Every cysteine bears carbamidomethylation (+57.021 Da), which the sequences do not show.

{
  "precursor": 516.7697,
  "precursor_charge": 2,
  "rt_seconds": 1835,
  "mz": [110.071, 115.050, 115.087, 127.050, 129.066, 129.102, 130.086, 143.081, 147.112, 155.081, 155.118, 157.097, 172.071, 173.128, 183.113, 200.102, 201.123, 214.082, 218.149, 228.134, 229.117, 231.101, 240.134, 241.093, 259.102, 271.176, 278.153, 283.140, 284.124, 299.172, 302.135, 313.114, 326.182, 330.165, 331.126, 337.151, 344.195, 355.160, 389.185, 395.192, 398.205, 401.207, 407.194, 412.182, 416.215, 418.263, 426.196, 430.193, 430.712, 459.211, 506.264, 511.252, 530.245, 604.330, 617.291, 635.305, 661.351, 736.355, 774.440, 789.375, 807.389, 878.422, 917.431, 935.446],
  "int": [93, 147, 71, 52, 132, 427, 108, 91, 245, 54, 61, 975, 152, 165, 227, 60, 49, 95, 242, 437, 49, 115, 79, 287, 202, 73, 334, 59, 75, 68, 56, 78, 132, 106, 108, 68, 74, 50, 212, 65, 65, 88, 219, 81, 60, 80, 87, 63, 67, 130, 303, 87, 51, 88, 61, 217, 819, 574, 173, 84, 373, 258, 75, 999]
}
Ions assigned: 147.112 y1 +K | 218.149 y2 +A | 418.263 y4 +SI | 604.330 y6 +AD | 661.351 y7 +G | 774.440 y8 +I | 115.050 b2 +GG | 172.071 b3 +G | 259.102 b4 +S | 129.102 y1-H2O | 130.086 y1-NH3 | 201.123 y2-NH3 | 241.093 b4-H2O | 331.126 internal GADS
Candidates:
#1 GGGSIGADSIAK (high)
Modifications: none
Molecular formula: C42H73N13O17
Calculated monoisotopic mass: 1031.5247 Da
Matched intensity: 28%
Cleavages seen: 8 of 11
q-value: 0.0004
From protein: Extra-cytoplasmic Solute Receptor protein (bug, Q1LR19)
Neutral mass: 1031.525 Da
Cleavage: one end was not made by the enzyme

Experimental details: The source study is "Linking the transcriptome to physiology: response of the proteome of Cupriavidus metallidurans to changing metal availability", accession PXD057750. This one is from Cupriavidus metallidurans CH34. Conditions of this sample: medium: Tris-buffered mineral salt medium with sodium gluconate. Protease: trypsin. Which instrument and fragmentation? Orbitrap Exploris 480 and HCD.